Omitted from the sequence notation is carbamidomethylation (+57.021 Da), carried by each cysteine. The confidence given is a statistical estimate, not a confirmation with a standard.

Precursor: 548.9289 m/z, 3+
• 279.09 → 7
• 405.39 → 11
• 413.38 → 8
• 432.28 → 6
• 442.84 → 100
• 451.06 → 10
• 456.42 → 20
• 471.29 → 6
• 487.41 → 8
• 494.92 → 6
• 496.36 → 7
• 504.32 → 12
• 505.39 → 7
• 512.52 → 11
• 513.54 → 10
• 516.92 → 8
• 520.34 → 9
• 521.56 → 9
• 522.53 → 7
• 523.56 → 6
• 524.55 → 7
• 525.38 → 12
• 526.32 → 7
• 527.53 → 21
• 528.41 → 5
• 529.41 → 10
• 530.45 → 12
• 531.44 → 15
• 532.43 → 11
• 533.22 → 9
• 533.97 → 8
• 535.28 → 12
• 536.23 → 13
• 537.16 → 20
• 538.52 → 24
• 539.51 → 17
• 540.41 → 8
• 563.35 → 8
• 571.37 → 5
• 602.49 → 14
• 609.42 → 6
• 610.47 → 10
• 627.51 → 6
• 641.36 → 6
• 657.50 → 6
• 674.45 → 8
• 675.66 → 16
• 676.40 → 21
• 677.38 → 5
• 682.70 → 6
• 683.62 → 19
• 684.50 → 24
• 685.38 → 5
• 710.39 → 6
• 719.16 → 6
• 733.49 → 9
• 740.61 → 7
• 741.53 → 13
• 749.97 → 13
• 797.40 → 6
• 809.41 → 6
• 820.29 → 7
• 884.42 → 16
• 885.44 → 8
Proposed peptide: YDFHQEPAH(+15.99)ILMK
Posterior probability: 0.30
Close rivals: YDFHQEP(+15.99)AHILMK - 0.25; YDFH(+15.99)QEPAHILMK - 0.20; YDFHQEPAHILM(+15.99)K - 0.10
The fragments leave the site open.
Precursor neutral mass: 1643.765 Da
Fragment matches, taking the likeliest candidate: b2 279.09, y7++ 413.38, y4 504.32, b4 563.35, b9++ 571.37, y10++ 610.47, y5 657.50, b12++ 749.97, b6 820.29

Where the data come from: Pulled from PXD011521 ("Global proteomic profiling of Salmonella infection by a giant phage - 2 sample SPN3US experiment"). The study profiles the proteome of Salmonella enterica serovar Typhimurium cells infected with the giant phage SPN3US. It compares them with an uninfected culture at 20 minutes post infection. Each sample's gel lane was cut into six slices that were analysed separately. Peptides were produced with trypsin as the protease. Measured on LTQ Orbitrap Velos. MS2 resolution: low (0.5 m/z tolerance).